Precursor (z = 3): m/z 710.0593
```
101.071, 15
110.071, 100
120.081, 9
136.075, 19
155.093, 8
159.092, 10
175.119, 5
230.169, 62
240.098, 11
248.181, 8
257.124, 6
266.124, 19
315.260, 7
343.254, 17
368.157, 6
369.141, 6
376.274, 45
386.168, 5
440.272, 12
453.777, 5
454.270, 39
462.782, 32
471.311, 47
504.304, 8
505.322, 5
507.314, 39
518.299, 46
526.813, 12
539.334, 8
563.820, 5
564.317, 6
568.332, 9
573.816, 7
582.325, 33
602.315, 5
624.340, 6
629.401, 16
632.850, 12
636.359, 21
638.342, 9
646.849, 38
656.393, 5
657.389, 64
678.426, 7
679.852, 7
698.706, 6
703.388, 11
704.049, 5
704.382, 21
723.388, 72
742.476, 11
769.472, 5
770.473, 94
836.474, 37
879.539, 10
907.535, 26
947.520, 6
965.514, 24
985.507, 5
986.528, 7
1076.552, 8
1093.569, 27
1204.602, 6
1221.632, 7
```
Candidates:
1) (+229.16)-LQWLHQQELSEMK(+229.16) (0.99)
Calculated mass: 2127.1552 Da
Explained intensity: 81%
Backbone bonds with an ion: 12 of 12
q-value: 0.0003
Source protein: Zinc finger MYND-type containing 8 (ZMYND8, A0A8V1A2C7)
Position in protein: 991-1003
Organism: Gallus gallus
Order not shown by the fragments: none
Interpreted peaks:
  101.071 Q immonium
  110.071 H immonium
  159.092 W immonium
  230.169 cleaved tag
  257.124 int(QQ)
  266.124 int(HQ)
  315.260 a1
  343.254 b1
  368.157 int(QQE-H2O)
  376.274 y1
  386.168 int(QQE)
  454.270 b5++
  471.311 b2
  507.314 y2
  518.299 b6++
  573.816 b7-NH3++
  582.325 b7++
  602.315 y8-H2O++
  629.401 a3
  636.359 y3
  646.849 b8++
  657.389 b3
  679.852 y9++
  703.388 b9++
  704.049 prec-H2O+++
  704.382 prec-NH3+++
  723.388 y4
  742.476 a4
  770.473 b4
  836.474 y5
  879.539 a5
  907.535 b5
  965.514 y6
  1076.552 y7-NH3
  1093.569 y7
  1204.602 y8-NH3
  1221.632 y8

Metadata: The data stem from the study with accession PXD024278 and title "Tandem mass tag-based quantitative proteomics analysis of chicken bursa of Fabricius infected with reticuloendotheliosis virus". Sample species: Gallus gallus. The sample: strain: specific-pathogen-free chicken; material: bursa of Fabricius; fraction: 5. Digested with trypsin. Fragment spectra were generated by HCD and measured on Q Exactive Plus.